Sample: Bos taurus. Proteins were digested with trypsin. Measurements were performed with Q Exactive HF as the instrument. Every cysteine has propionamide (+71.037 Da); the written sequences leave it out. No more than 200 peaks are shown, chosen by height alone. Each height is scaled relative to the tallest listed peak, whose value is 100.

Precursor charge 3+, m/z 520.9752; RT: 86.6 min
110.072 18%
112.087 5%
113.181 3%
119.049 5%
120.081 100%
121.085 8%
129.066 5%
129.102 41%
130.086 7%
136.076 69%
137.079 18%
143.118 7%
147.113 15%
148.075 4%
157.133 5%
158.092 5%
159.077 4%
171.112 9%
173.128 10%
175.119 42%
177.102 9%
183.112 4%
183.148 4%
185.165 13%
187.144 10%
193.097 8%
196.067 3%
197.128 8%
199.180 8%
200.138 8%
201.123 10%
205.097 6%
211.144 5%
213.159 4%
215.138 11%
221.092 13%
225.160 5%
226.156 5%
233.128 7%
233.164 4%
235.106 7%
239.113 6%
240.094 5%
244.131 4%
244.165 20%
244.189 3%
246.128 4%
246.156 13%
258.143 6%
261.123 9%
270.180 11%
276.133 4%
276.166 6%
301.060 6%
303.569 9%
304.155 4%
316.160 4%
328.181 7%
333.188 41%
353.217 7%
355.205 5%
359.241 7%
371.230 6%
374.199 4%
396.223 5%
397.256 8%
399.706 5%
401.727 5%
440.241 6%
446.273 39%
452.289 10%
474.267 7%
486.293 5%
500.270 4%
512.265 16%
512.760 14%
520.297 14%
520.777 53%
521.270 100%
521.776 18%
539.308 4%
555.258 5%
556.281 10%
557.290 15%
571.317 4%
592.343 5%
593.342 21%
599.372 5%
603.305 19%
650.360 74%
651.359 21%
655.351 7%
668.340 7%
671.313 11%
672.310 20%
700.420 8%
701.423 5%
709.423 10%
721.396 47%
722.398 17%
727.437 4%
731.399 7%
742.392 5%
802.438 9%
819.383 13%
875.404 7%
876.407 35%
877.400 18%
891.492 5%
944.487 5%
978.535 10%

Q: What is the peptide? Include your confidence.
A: IGVITVSGLAGFISAR
Confidence: 98%
Alternative assignments: none

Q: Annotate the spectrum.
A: R-NH3 immonium at 112.087, F immonium at 120.081, F immonium isotope at 121.085, a2 at 143.118, y1-NH3 at 158.092, b2 at 171.112, y1 at 175.119, y2 at 246.156, b3 at 270.180, int. AGF at 276.133, y3-NH3 at 316.160, y3 at 333.188, int. GVIT at 371.230, y4 at 446.273, y11++ at 539.308, y5 at 593.342, y6 at 650.360, y6 isotope at 651.359, b8-H2O at 709.423, y7 at 721.396, y7 isotope at 722.398, b8 at 727.437, y9 at 891.492, y10 at 978.535
Probable second peptide in the scan: KEELFTLTLIEPK, 3+, precursor 520.97. Ions: y1 at 147.113, y2 at 244.165, b2 at 258.143, y4 at 486.293, b4 at 500.270, y5 at 599.372, y6 at 700.420